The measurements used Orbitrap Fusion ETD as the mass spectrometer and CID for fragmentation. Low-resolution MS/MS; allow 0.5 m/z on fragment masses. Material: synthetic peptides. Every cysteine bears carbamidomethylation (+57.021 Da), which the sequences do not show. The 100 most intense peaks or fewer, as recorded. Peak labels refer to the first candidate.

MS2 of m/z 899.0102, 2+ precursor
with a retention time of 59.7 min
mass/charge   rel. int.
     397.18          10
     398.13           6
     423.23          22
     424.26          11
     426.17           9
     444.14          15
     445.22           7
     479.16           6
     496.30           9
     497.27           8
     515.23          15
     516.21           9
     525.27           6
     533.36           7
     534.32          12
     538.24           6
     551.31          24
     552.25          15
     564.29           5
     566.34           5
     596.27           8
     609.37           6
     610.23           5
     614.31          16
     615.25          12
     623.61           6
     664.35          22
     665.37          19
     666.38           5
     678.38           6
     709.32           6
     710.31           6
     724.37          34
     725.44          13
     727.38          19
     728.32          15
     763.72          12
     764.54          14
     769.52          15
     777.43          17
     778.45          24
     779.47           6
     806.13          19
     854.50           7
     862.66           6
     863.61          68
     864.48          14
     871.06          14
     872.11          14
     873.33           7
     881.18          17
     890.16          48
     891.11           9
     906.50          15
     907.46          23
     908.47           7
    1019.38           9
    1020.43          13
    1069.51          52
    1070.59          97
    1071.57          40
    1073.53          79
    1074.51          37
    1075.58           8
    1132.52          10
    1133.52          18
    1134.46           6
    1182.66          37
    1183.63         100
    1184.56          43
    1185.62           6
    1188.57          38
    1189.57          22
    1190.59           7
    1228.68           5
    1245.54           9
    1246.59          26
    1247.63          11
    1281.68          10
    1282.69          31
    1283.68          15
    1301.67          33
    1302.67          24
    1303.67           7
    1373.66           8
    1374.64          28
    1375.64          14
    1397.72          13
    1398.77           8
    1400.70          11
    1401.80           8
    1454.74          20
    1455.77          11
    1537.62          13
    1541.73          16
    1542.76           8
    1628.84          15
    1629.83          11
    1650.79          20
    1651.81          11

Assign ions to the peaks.
397.18 (b3), 496.30 (b4), 609.37 (b5), 678.38 (y6), 724.37 (b6), 725.44 (b6 iso1), 806.13 (y15++), 863.61 (y8), 864.48 (y8 iso1), 890.16 (precursor-H2O++), 906.50 (a8), 1073.53 (y10), 1074.51 (y10 iso1), 1188.57 (y11), 1189.57 (y11 iso1), 1190.59 (b11), 1301.67 (y12), 1302.67 (y12 iso1), 1400.70 (y13), 1401.80 (y13 iso1)

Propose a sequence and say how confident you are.
WPLVIDPLGQAATFLR
Conf.: confident, 99%
Alternatives: -

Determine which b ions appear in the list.
b3, b4, b5, b6 and b11.

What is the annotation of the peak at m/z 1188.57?
You are looking at y11 at m/z 1188.57, which corresponds to the last 11 residues (DPLGQAATFLR), charge 1+.